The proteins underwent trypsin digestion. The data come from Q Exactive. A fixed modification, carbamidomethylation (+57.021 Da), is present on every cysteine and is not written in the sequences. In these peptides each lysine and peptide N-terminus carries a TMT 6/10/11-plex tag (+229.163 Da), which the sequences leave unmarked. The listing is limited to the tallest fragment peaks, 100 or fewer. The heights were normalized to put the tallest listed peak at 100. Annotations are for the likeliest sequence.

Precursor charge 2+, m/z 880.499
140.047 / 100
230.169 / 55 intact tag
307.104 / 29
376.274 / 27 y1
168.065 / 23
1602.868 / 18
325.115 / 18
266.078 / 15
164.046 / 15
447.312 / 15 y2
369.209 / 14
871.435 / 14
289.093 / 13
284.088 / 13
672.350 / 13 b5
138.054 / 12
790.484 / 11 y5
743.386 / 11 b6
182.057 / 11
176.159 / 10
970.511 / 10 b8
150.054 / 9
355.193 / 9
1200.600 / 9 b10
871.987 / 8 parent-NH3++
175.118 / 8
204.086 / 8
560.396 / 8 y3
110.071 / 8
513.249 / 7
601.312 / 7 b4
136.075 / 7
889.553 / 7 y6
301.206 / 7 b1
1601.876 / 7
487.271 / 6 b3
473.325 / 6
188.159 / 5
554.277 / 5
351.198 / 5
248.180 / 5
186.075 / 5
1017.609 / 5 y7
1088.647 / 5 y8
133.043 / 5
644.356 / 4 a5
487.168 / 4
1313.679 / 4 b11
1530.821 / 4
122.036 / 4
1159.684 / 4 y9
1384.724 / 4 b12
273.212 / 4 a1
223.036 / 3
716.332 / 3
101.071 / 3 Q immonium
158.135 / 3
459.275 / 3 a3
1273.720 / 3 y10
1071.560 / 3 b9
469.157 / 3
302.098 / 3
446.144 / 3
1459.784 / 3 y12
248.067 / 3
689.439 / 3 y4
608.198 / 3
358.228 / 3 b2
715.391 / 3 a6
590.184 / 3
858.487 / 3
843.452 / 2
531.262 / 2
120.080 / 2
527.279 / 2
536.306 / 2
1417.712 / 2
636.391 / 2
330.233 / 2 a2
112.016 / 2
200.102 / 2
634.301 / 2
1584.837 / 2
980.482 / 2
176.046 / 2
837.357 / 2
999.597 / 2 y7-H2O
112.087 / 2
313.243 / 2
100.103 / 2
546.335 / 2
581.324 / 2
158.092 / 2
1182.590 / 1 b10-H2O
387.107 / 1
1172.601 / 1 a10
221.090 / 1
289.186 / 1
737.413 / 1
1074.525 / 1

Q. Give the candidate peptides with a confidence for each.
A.
1. AGENAAQVTEIAK: very strong, 99%

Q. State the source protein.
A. enoyl-CoA hydratase (NEMVEDRAFT_v1g189124, A7SF39), residues 117 to 129; the same sequence is also encoded elsewhere (other genes: 1).

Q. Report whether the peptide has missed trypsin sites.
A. No.

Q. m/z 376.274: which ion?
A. m/z 376.274 is y1: the last residue (K), charge 1+.